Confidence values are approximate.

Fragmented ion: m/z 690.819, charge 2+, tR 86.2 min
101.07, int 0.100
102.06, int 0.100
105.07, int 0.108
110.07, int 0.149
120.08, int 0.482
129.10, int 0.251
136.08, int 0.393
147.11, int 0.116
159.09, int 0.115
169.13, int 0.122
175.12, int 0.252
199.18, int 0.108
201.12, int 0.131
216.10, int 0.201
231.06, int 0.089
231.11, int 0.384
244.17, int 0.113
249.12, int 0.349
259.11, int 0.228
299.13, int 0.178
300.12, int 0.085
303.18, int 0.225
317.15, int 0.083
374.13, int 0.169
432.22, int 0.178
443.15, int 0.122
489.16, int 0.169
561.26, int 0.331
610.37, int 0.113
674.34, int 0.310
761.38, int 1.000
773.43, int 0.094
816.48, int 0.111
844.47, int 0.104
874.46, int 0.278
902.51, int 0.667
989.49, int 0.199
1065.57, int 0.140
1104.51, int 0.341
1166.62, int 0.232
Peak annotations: 175.12 y1 +R, 303.18 y2 +Q, 432.22 y3 +E, 561.26 y4 +E, 674.34 y5 +I, 761.38 y6 +S, 874.46 y7 +L, 989.49 y8 +D, 1104.51 y9 +D, 259.11 b2-H2O, 374.13 b3-H2O, 489.16 b4-H2O, 102.06 a1, 249.12 a2, 201.12 int(LS), 231.06 int(DD), 101.07 Imm-Q, 120.08 Imm-F
Peptide candidates:
  EFDDLSIEEQR (99%)
Formula: C58H89N15O24; Calculated monoisotopic mass: 1379.6205 Da; Explained intensity: 55%; Cleavages seen: 9 of 10; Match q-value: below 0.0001; Protein's organism: Mytilus edulis; Observed mass: 1379.623 Da
Likely co-fragmented peptide: SQTYPLFIQER, 2+, precursor 691.36. Ions: 216.10 b2, 317.15 b3, 902.51 y7, 1065.57 y8, 1166.62 y9

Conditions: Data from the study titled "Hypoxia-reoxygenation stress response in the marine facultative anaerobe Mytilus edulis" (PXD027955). The sample material stems from Mytilus edulis. The sample: material: digestive gland mitochondria; extract: phosphoprotein enrichment; treatment: hypoxia-reoxygenation (10 min anoxia, 15 min reoxygenation). Proteolytic enzyme: trypsin. Instrument | Q Exactive.